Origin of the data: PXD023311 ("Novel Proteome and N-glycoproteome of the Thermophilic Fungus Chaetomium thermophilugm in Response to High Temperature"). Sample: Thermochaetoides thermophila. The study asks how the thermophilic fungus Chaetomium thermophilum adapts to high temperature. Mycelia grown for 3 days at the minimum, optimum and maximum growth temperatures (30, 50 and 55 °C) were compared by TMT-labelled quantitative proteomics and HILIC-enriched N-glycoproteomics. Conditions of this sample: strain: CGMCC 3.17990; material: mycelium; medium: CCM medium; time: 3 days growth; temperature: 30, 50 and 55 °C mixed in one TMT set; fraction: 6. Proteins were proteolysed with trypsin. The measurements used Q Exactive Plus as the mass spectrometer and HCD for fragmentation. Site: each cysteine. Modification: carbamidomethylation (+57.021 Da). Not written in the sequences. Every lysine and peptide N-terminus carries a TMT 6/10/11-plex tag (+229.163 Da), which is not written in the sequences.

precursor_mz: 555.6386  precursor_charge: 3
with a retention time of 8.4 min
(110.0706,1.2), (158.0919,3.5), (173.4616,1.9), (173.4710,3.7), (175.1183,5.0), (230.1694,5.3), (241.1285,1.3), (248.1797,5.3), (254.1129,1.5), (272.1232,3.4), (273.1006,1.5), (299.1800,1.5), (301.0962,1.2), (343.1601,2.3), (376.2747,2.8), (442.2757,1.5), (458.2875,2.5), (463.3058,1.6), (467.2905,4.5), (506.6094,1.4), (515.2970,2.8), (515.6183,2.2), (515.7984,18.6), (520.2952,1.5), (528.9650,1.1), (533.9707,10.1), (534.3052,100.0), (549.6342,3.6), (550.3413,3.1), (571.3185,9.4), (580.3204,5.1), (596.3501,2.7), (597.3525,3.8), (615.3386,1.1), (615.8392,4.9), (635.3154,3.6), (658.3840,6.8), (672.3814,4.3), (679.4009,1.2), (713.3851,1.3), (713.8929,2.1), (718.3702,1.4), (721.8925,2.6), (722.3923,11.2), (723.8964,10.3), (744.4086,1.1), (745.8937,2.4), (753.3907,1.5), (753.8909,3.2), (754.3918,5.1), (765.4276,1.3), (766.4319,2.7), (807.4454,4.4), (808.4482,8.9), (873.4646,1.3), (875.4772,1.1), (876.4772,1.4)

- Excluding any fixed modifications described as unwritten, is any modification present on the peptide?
  Yes. The peptide carries the following: deamidation on N5 and oxidation on M9.

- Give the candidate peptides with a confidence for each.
  AQKEN[+0.9840]EAIM[+15.9949]R, probability 95%

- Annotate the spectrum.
  158.0919 y1-NH3, 175.1183 y1, 230.1694 intact tag, 442.2757 y4-CH4SO, 458.2875 b4++, 515.7984 b5++, 534.3052 parent-CH4SO+++, 549.6342 parent-H2O+++, 571.3185 b6-H2O++, 580.3204 b6++, 615.8392 b7++, 635.3154 y5, 672.3814 b8++, 745.8937 b9++

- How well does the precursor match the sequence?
  Taking 555.6396 as the calculated m/z, the error equals -1.8 ppm.

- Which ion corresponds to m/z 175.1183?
  It is y1 at m/z 175.1183: the last residue (R), charge 1+.

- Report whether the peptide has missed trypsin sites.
  Missed cleavage count: 1; located after K3.

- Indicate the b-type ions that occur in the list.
  b4, b5, b6, b7, b8 and b9.